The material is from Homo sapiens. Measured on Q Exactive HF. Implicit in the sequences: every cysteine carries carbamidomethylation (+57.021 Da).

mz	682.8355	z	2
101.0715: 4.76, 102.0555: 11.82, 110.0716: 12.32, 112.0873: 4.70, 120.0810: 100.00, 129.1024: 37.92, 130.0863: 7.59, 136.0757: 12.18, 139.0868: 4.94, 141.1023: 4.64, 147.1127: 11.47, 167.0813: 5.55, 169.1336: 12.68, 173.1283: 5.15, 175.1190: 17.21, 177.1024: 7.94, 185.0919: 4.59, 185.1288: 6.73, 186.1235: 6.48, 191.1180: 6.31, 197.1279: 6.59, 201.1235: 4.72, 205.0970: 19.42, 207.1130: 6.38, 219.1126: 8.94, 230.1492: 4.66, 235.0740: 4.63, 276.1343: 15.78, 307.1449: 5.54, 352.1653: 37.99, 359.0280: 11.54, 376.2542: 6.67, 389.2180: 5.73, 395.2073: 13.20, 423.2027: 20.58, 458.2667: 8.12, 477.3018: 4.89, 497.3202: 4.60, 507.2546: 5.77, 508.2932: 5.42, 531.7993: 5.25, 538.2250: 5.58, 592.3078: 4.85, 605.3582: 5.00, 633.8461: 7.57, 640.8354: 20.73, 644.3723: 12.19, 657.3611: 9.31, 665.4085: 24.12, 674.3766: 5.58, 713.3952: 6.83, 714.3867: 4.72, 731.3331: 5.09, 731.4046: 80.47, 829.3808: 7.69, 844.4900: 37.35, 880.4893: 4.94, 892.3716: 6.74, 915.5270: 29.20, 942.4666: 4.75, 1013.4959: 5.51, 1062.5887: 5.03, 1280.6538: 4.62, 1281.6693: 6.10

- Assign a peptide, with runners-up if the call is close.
  FGFAIGS(ph)QTTKK
Match confidence: 98%
Next best: none close

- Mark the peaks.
  y1: 147.1127
y3: 376.2542
y4: 477.3018
y5: 605.3582
y7: 829.3808
y8: 942.4666
y9: 1013.4959
y9^2: 507.2546
b2: 205.0970
b3: 352.1653
b4: 423.2027
y1-18: 129.1024
y1-17: 130.0863
y6-98: 674.3766
y7-98: 731.4046
y8-98: 844.4900
y9-98: 915.5270
y9-98^2: 458.2667
y10-98: 1062.5887
y10-98^2: 531.7993
a2: 177.1024
a4: 395.2073
precursor-98^2: 633.8461
int AI: 185.1288
int FA-28: 191.1180
int FA: 219.1126
int TK: 230.1492
int GFA: 276.1343
int GFAI: 389.2180
imm. Q: 101.0715
imm. F: 120.0810